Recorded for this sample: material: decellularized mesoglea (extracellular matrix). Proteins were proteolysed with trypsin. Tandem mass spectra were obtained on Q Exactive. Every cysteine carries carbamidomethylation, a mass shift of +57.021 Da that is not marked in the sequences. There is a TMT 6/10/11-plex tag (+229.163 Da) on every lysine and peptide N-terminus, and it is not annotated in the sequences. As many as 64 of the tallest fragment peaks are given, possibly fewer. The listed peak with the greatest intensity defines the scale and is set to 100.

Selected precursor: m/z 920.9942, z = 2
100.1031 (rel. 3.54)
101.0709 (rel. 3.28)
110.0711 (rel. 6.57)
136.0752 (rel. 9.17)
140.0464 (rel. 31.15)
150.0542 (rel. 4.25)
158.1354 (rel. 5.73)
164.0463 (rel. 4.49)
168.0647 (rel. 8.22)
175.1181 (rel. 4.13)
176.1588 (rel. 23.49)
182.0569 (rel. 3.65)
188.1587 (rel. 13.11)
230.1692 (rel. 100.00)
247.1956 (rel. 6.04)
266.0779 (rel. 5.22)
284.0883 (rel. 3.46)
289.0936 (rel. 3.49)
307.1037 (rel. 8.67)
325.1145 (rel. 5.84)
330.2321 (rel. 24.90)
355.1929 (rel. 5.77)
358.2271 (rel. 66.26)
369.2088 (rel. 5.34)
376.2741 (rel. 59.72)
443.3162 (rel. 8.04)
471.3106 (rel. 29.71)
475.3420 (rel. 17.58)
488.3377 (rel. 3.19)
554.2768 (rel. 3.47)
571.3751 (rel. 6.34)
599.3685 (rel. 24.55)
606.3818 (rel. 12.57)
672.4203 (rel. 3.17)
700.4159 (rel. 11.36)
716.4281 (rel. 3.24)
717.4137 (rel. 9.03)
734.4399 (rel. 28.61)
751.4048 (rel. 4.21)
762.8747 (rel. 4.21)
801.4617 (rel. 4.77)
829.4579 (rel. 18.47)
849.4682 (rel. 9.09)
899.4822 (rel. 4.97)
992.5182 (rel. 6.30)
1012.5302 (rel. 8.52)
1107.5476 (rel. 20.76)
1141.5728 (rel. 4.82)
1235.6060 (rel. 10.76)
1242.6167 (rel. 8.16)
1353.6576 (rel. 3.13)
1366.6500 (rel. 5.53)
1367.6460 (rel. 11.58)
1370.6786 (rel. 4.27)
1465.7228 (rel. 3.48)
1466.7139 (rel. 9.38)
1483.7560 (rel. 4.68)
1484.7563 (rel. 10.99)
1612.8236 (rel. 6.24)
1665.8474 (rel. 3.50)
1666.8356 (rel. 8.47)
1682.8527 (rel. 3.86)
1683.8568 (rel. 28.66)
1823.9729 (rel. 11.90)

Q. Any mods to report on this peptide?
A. No, there is none to report.

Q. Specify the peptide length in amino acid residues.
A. Number of residues: 11.

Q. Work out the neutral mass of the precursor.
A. The expression (m/z − 1.00728) × 2 evaluates to 1839.974 Da.

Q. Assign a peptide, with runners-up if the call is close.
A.
* QLQTEYDQMVK - 0.99

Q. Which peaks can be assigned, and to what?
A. 101.0709 [Imm-Q], 136.0752 [Imm-Y], 230.1692 [cleaved tag], 330.2321 [a1], 358.2271 [b1], 376.2741 [y1], 443.3162 [a2], 471.3106 [b2], 475.3420 [y2], 571.3751 [a3], 599.3685 [b3], 606.3818 [y3], 672.4203 [a4], 700.4159 [b4], 716.4281 [y4-H2O], 717.4137 [y4-NH3], 734.4399 [y4], 801.4617 [a5], 829.4579 [b5], 849.4682 [y5], 992.5182 [b6], 1012.5302 [y6], 1107.5476 [b7], 1141.5728 [y7], 1235.6060 [b8], 1242.6167 [y8], 1353.6576 [y9-NH3], 1366.6500 [b9], 1370.6786 [y9], 1465.7228 [b10], 1483.7560 [y10]

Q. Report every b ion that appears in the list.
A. b1, b2, b3, b4, b5, b6, b7, b8, b9 and b10.

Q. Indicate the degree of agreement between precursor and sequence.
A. Calculated m/z 920.9976 implies an error of -3.7 ppm.